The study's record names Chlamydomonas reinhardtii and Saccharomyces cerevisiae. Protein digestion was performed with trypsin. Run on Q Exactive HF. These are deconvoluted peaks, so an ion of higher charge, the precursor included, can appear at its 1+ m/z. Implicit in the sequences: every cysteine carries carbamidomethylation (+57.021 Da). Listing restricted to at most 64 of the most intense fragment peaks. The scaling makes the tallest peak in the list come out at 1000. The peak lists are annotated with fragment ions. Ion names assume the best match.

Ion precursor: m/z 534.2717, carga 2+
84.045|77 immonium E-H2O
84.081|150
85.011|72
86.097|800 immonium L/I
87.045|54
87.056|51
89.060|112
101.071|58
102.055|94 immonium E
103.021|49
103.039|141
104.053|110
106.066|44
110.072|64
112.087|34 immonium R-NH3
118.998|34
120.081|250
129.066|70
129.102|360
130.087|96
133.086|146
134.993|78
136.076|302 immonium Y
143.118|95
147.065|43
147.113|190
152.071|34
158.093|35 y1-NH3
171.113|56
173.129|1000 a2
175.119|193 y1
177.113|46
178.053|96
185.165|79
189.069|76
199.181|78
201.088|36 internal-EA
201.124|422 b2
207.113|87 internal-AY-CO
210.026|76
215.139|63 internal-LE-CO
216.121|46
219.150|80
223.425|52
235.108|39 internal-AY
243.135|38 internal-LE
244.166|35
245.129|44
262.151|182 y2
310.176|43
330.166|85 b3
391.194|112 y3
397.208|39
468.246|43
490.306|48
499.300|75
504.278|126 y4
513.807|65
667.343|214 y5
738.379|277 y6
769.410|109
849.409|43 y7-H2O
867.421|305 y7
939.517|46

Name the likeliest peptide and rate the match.
SLEAYLESR
Confidence: 0.99
Could also be: none

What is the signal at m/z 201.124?
At m/z 201.124: b2, corresponding to the first 2 residues (SL), charge 1+.

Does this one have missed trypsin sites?
Count: 0.